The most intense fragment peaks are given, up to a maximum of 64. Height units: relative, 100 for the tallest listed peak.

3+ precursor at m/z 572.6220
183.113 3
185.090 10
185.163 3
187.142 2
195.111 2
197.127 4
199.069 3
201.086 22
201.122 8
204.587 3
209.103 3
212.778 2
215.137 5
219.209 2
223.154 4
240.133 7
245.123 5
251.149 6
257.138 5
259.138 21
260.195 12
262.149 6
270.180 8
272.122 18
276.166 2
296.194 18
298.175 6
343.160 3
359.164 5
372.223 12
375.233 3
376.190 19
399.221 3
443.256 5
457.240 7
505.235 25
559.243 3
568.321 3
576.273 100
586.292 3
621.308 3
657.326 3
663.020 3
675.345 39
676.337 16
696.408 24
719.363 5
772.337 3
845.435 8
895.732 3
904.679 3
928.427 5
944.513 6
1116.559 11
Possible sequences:
1. AEAAEKGDVGLVAENSR	very high
Elemental formula: C70H118N22O28 | Calculated monoisotopic mass: 1714.8486 Da | Protein: DNA ligase 1 (LIG1, P18858) | Protein positions: 371-387 | Protein's organism: Homo sapiens | Measured neutral mass: 1714.844 Da
Fragment ions:
m/z 576.273: y5+
m/z 675.345: y6+
m/z 505.235: y4+
m/z 201.086: b2+
m/z 376.190: y3+
m/z 272.122: b3+
m/z 1116.559: y11+
m/z 845.435: y8+
m/z 270.180: int. VGL
m/z 262.149: y2+
m/z 944.513: y9+
m/z 359.164: y3-NH3+
m/z 928.427: b10+
m/z 245.123: y2-NH3+
m/z 343.160: b4+
m/z 559.243: y5-NH3+
m/z 772.337: b8+
m/z 657.326: b7+

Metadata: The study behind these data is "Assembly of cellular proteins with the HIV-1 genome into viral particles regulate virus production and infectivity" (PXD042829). Sample: Homo sapiens. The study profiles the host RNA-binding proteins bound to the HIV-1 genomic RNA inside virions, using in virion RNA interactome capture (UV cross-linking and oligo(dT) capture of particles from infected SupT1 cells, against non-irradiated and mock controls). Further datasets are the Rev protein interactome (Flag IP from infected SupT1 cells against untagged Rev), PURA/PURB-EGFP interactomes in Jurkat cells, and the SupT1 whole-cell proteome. Sample details: strain: SupT1; material: Flag immunoprecipitate from cell lysate. The protease here was trypsin. Source instrument: Q Exactive. The software merged each recognised isotope cluster into one peak at charge 1.